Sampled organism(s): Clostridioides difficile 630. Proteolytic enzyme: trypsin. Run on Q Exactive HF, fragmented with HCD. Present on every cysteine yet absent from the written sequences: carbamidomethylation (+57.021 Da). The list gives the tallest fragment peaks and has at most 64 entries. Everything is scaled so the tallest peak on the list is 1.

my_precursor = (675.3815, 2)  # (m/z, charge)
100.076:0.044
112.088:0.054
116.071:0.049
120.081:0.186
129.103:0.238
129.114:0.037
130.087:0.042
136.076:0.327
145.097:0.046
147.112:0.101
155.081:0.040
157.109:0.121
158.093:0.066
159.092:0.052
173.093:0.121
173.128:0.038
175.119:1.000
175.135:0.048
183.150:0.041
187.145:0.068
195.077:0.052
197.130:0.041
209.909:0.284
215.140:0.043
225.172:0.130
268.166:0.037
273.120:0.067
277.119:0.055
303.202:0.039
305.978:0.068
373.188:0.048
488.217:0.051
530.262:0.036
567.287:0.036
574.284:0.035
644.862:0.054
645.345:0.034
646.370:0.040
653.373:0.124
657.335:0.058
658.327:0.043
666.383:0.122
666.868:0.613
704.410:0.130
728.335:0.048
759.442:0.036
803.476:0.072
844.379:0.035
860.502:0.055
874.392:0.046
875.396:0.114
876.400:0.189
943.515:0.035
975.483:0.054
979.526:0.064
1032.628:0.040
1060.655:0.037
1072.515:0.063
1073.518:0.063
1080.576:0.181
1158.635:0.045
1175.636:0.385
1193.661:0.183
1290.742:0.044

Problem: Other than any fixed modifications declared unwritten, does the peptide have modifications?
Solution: Modifications to report: none.

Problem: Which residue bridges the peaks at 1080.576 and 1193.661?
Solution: Gap of 113.085 observed, consistent with residue mass 113.084 for leucine or isoleucine (L/I).

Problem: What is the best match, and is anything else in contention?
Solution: RITGYLVGTVDR
Match probability: 99%

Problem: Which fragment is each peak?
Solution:
175.12,y(1)
666.87,precursor-NH3(2+)
1175.64,b(11)
136.08,imm Y
1193.66,y(11)
1080.58,y(10)
704.41,b(6)
666.38,precursor-H2O(2+)
157.11,y(1)-H2O
803.48,b(7)
187.15,internal IT-CO
273.12,y(2)-NH3
158.09,y(1)-NH3
979.53,y(9)
860.50,b(8)
112.09,imm R-NH3
1158.64,b(11)-NH3
215.14,internal IT
197.13,internal IT-H2O
129.11,a(1)
530.26,y(5)-NH3
759.44,y(7)

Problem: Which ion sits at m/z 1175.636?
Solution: mz=1175.636; ion=b(11); description=the first 11 residues (RITGYLVGTVD), charge 1+

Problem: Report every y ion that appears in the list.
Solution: y1, y7, y9, y10 and y11.

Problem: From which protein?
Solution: Anaerobic ribonucleoside triphosphate reductase (nrdD, Q18CJ6), residues 756 to 767.

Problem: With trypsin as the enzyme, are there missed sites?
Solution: The number of missed sites is 1: after R1.